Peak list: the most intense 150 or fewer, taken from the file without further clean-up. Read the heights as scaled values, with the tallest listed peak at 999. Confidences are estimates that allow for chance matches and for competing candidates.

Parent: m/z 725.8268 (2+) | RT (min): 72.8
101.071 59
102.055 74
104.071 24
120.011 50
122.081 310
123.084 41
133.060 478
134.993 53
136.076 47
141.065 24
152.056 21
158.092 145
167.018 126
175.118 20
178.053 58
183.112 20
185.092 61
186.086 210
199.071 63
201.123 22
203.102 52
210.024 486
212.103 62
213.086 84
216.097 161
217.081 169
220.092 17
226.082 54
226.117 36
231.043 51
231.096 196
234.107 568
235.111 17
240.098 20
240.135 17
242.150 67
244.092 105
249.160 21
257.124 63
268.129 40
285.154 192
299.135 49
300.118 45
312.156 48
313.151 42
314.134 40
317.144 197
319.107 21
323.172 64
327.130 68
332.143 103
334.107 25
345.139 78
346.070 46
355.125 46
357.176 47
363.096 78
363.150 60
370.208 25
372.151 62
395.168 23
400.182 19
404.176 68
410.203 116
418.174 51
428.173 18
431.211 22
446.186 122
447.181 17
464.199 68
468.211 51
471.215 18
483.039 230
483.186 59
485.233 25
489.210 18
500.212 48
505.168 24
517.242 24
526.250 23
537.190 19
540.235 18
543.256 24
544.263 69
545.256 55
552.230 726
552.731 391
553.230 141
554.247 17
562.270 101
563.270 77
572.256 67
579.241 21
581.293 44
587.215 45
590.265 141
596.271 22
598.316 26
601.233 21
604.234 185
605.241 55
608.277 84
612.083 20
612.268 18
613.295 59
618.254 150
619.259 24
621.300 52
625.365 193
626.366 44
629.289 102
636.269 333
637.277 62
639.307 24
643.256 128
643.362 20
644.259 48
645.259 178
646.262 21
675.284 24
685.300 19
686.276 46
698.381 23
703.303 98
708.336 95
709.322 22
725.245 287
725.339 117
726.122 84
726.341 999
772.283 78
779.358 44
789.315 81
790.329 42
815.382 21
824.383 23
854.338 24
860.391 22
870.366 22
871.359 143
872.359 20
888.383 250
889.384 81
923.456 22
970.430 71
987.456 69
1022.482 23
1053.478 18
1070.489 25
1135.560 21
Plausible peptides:
- NAVDAM(ox)GNVVTETN	confident, 99%
Modifications: oxidation on M6
Theoretical neutral mass: 1449.6406 Da
Share of listed intensity explained: 30%
Cleavages seen: 11 of 13
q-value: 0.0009
Species: Vibrio cholerae
Peptide ends: one end was not made by the enzyme
Order taken from the database: N1-A2, G7-N8
Assigned peaks: 102.055: immonium E, 133.060: y1+, 158.092: a2+, 186.086: b2+, 216.097: y2-H2O+, 217.081: y2-NH3+, 234.107: y2+, 235.111: y2+ 13C, 268.129: b3-NH3+, 285.154: b3+, 314.134: internal TET-H2O, 319.107: internal M(ox)GN, 332.143: internal TET, 334.107: internal DAM(ox), 345.139: y3-H2O+, 357.176: internal AVDA, 363.150: y3+, 370.208: internal GNVV, 400.182: b4+, 418.174: internal M(ox)GNV, 431.211: internal VTET, 446.186: y4-H2O+, 464.199: y4+, 471.215: b5+, 545.256: y5-H2O+, 601.233: b6-NH3+, 618.254: b6+, 619.259: b6+ 13C, 772.283: b8-NH3+, 789.315: b8+, 815.382: y8-H2O+, 824.383: b9-CH4SO+, 860.391: a9+, 870.366: b9-H2O+, 871.359: b9-NH3+, 872.359: b9-NH3+ 13C, 888.383: b9+, 889.384: b9+ 13C, 923.456: b10-CH4SO+, 970.430: b10-NH3+, 987.456: b10+, 1070.489: b11-H2O+

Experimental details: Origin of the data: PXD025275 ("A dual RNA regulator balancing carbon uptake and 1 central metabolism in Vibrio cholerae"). organism=Vibrio cholerae O1 biovar El Tor str. N16961. Sample details: material: cell lysate immunoprecipitate; genotype: wild type with empty vector control; treatment: anti-FLAG pull-down; medium: LB; time: mid-log phase. The sample was digested using trypsin. How were the spectra acquired? On Q Exactive Plus, using HCD.